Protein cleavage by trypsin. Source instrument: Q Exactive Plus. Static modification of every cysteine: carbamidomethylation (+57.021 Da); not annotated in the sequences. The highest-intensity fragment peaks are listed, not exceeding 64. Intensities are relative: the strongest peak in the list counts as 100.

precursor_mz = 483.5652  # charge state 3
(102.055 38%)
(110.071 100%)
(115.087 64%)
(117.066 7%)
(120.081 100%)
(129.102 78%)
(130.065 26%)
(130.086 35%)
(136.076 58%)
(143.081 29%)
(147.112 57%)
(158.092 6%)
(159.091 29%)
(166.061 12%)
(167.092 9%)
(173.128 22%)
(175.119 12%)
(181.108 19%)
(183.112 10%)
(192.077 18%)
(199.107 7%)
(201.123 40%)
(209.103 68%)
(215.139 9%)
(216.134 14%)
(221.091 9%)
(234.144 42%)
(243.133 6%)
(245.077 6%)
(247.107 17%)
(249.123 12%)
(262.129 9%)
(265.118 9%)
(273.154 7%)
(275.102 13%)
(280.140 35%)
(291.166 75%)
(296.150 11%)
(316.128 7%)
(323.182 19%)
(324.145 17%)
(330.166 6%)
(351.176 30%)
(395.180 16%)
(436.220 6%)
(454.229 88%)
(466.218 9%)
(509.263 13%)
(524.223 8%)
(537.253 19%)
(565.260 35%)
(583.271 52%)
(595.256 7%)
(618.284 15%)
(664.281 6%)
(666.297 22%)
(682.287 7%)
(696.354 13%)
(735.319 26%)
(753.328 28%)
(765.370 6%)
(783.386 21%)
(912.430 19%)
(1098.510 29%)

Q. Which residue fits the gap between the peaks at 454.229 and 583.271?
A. Subtraction gives 129.042, which matches the residue mass of glutamate (E) (129.043).

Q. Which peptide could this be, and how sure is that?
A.
- AAAHWESLEYGSK	secure, 99%

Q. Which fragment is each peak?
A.
* 147.11 = y1
* 234.14 = y2
* 291.17 = y3
* 454.23 = y4
* 583.27 = y5
* 696.35 = y6
* 783.39 = y7
* 912.43 = y8
* 1098.51 = y9
* 618.28 = y10(2+)
* 143.08 = b2
* 351.18 = b4
* 537.25 = b5
* 666.30 = b6
* 753.33 = b7
* 129.10 = y1-H2O
* 130.09 = y1-NH3
* 216.13 = y2-H2O
* 273.15 = y3-H2O
* 436.22 = y4-H2O
* 565.26 = y5-H2O
* 765.37 = y7-H2O
* 735.32 = b7-H2O
* 115.09 = a2
* 323.18 = a4
* 509.26 = a5
* 173.13 = int. SL-CO
* 181.11 = int. AH-CO
* 183.11 = int. SL-H2O
* 201.12 = int. SL
* 209.10 = int. AH
* 215.14 = int. LE-CO
* 221.09 = int. YG
* 243.13 = int. LE
* 280.14 = int. AAH
* 296.15 = int. HW-CO
* 316.13 = int. WE
* 324.15 = int. HW
* 330.17 = int. ESL
* 395.18 = int. AHW
* 466.22 = int. AAHW
* 524.22 = int. AHWE
* 102.06 = imm(E)
* 110.07 = imm(H)
* 136.08 = imm(Y)
* 159.09 = imm(W)

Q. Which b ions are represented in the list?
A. b2, b4, b5, b6 and b7.

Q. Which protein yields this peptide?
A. Long-chain acyl-CoA synthetase 4 (U5TS58), residues 348 to 360.